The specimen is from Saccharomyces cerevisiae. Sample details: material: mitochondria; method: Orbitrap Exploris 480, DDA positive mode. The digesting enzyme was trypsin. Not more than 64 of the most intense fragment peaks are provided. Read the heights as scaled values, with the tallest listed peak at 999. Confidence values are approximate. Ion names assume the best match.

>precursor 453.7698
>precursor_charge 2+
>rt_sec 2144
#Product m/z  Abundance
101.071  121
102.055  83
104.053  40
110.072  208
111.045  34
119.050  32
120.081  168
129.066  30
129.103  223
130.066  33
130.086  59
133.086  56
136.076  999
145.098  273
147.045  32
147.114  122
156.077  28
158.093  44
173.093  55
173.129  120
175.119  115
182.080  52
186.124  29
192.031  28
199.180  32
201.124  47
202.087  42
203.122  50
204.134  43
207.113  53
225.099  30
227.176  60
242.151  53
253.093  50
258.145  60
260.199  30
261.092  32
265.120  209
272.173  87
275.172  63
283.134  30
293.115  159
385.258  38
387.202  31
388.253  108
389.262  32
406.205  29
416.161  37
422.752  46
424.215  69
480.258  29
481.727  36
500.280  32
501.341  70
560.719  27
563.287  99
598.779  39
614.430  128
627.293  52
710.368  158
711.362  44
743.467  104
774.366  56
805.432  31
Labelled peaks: 147.114 [y1], 275.172 [y2], 388.253 [y3], 501.341 [y4], 614.430 [y5], 743.467 [y6], 293.115 [b2], 406.205 [b3], 129.103 [y1-H2O], 130.086 [y1-NH3], 258.145 [y2-NH3], 265.120 [a2], 101.071 [Imm-Q], 102.055 [Imm-E], 136.076 [Imm-Y]
Candidates, best first:
1. YEIILQK: very strong, 99%
Calculated mass: 905.5222 Da; Share of listed intensity explained: 47%; Protein's organism: Saccharomyces cerevisiae